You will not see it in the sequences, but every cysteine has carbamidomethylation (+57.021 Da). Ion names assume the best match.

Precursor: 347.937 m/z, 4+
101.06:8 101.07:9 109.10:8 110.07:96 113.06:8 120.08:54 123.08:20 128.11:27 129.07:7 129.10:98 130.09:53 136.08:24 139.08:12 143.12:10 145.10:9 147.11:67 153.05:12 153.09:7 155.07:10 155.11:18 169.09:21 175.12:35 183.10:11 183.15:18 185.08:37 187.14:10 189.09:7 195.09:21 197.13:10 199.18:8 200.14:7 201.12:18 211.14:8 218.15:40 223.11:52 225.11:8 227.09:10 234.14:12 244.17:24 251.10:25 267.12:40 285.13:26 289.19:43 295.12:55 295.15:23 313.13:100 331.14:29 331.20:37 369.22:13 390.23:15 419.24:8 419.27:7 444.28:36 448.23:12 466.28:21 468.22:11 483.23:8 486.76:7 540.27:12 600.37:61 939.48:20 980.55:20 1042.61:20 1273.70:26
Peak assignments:
* 147.11 = y1
* 218.15 = y2
* 289.19 = y3
* 145.10 = y3 2+
* 390.23 = y4
* 600.37 = y6
* 369.22 = y7 2+
* 980.55 = y10
* 1273.70 = y13
* 129.10 = y1-H2O
* 130.09 = y1-NH3
* 200.14 = y2-H2O
* 201.12 = y2-NH3
* 110.07 = immonium H
Peptide call: DGHVSGVHPITAAK 99%
Mods: none; Chemical formula: C60H97N19O19; Intensity explained: 36%; Bonds covered: 8 of 13; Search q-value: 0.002; Measured neutral mass: 1387.719 Da

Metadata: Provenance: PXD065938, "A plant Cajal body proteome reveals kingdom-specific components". Sampled organism(s): Nicotiana benthamiana. Sample conditions: material: leaf nuclear fractions and isolated Cajal bodies; extract: fluorescence-activated sorted nuclei and particles, crosslink reversed; method: label-free, Orbitrap Exploris 480, top20 HCD; pooled peak list. Digested with trypsin. Where isotope peaks gave a fragment's charge, it was converted to its singly charged m/z.